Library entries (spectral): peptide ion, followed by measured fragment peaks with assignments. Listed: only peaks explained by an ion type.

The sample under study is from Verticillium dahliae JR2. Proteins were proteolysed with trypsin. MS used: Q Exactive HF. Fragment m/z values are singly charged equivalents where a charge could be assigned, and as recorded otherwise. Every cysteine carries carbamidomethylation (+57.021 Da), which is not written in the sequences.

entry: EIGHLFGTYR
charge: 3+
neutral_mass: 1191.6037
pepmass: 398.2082
Ion m/z,INTENSITY,Ion
84.045,0.13,imm. E-18
86.097,0.43,imm. L/I
110.072,0.28,imm. H
120.081,1.00,imm. F
136.076,0.14,imm. Y
158.093,0.05,y1-17
167.093,0.28,internal-GH-28
175.119,0.27,y1
195.088,0.79,internal-GH
215.138,0.15,a2
223.156,0.04,internal-HL-28
251.150,0.04,internal-HL
308.172,0.38,internal-IGH
321.157,0.14,y2-17
338.182,0.35,y2
419.204,0.72,b4-18
439.231,0.17,y3
466.739,0.03,y8-18(2+)
478.241,0.21,y4-18
496.251,0.75,y4
532.288,0.20,y9(2+)
625.309,0.12,y5-18
643.321,0.38,y5
738.385,0.13,y6-18
756.406,0.48,y6
Est. probability: 99%

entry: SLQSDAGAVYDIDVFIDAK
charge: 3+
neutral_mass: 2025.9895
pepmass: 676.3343
Ion m/z,INTENSITY,Ion
173.129,0.93,a2
200.139,0.26,y2-18
201.123,0.71,b2
218.150,0.66,y2
228.135,0.23,internal-GAV
315.128,0.19,internal-DAGA
333.178,0.60,y3
362.170,0.19,internal-DVF
446.262,0.32,y4
593.330,0.77,y5
692.394,0.28,y6
712.322,0.15,b8-18
730.336,0.28,b8
807.419,1.00,y7
829.397,0.18,b9
920.507,0.33,y8
1035.527,0.98,y9
1198.579,0.75,y10
Est. probability: 99%

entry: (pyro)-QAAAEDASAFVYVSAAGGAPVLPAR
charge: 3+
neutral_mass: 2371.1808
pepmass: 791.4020
Ion m/z,INTENSITY,Ion
169.097,0.02,internal-AP
169.134,0.02,internal-PV-28
175.119,0.06,y1
197.128,0.04,internal-PV
201.087,0.13,internal-AE
226.119,0.09,a3
235.144,0.02,internal-VY-28
245.076,0.02,internal-ED
247.145,0.04,internal-FV
254.114,0.28,b3
263.139,0.04,internal-VY
272.125,0.07,internal-AAE
297.156,0.23,a4
298.103,0.02,internal-AED-18
306.145,0.04,internal-SAF
316.114,0.13,internal-AED
318.181,0.02,internal-AFV
325.150,0.39,b4
325.190,0.02,internal-GAPV
326.186,0.08,y3-17
326.711,0.06,y6(2+)
343.209,0.23,y3
387.150,0.05,internal-AAED
454.194,0.17,b5
456.293,0.10,y4
551.208,0.02,b6-18
555.365,0.02,y5
569.219,0.24,b6
640.255,0.13,b7
652.415,0.84,y6
709.281,0.06,b8-18
723.450,0.13,y7
727.293,0.02,b8
780.314,0.16,b9-18
780.470,0.37,y8
798.330,0.03,b9
837.495,1.00,y9
908.532,0.57,y10
945.391,0.08,b10
979.573,0.16,y11
1026.448,0.02,b11-18
1044.458,0.02,b11
1066.601,0.57,y12
1165.668,0.11,y13
1328.733,0.14,y14
1427.795,0.02,y15
Est. probability: 99%

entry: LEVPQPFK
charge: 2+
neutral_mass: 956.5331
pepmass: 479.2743
Ion m/z,INTENSITY,Ion
70.066,0.29,imm. P
72.082,0.42,imm. V
84.045,0.11,imm. E-18
84.082,0.24,imm. K-17
86.097,0.84,imm. L/I
101.071,0.19,imm. Q
102.055,0.09,imm. E
120.081,0.26,imm. F
129.103,0.28,y1-18
130.087,0.05,y1-17
147.113,0.19,y1
197.129,0.05,internal-VP
201.124,0.44,internal-EV-28
215.139,0.77,a2
217.134,0.05,internal-PF-28
226.119,0.20,internal-PQ
229.119,0.28,internal-EV
243.134,0.91,b2
245.129,0.11,internal-PF
294.180,0.10,y2
308.675,0.03,y5(2+)
391.235,1.00,y3
501.285,0.04,y4-18
502.267,0.04,y4-17
616.346,0.43,y5
715.409,0.23,y6
Est. probability: 99%

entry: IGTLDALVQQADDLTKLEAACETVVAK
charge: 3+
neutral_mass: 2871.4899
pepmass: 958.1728
Ion m/z,INTENSITY,Ion
215.138,0.13,internal-TL
218.150,0.39,y2
228.135,0.26,internal-VQ
229.119,0.17,internal-LD
230.151,0.09,internal-TK
254.151,0.56,b3-18
257.125,0.09,internal-QQ
272.161,0.80,b3
300.155,0.52,internal-LDA
312.155,0.08,internal-TLD-18
317.219,0.47,y3
330.168,0.18,internal-TLD
357.251,0.08,a4
367.235,0.09,b4-18
385.246,0.08,b4
387.187,0.33,internal-GTLD
399.225,0.19,internal-DALV
401.201,0.13,internal-TLDA
416.288,0.17,y4
482.264,0.42,b5-18
500.272,0.23,b5
517.333,0.17,y5
553.299,0.62,b6-18
571.314,0.41,b6
666.387,0.30,b7-18
684.392,0.19,b7
765.450,0.09,b8-18
783.463,0.09,b8
806.407,0.27,y7
877.441,0.41,y8
917.464,0.09,y17(2+)
948.486,0.53,y9
1045.530,0.32,y19(2+)
1077.523,0.92,y10
1190.610,0.87,y11
1318.689,0.34,y12
1419.749,0.34,y13
1532.827,0.15,y14
1647.863,0.16,y15
1762.864,0.19,y16
1833.917,0.21,y17
1961.993,0.16,y18
2189.107,1.00,y20
2302.189,0.65,y21
2373.233,0.57,y22
2488.258,0.70,y23
Est. probability: 99%